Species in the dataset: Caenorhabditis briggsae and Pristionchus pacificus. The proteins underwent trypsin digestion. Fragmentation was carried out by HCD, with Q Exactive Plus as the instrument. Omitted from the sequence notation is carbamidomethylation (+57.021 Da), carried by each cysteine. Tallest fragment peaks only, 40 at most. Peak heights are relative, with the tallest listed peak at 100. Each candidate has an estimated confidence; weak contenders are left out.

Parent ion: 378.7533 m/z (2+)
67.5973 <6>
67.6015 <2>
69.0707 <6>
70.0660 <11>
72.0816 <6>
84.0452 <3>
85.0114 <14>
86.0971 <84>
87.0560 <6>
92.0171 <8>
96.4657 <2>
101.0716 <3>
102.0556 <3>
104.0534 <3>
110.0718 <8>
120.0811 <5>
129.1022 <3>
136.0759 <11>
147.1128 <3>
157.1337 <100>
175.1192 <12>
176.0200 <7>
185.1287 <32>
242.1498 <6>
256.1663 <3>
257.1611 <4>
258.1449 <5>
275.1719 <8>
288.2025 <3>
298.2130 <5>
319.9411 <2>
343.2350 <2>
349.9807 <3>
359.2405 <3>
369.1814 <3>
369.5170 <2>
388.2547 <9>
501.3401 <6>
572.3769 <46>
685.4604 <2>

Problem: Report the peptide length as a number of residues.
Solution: 7 residues in total.

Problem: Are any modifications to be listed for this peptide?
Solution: Modifications to report: none.

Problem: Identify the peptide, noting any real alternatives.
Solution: AIALLQK, firm

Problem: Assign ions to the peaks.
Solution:
147.1128: y1
275.1719: y2
388.2547: y3
501.3401: y4
572.3769: y5
685.4604: y6
343.2350: y6++
185.1287: b2
256.1663: b3
129.1022: y1-H2O
257.1611: y2-H2O
258.1449: y2-NH3
157.1337: a2
242.1498: LQ internal
298.2130: IAL internal
84.0452: Imm-Q-NH3
86.0971: Imm-L/I
101.0716: Imm-Q

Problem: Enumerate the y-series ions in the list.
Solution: y1, y2, y3, y4, y5 and y6.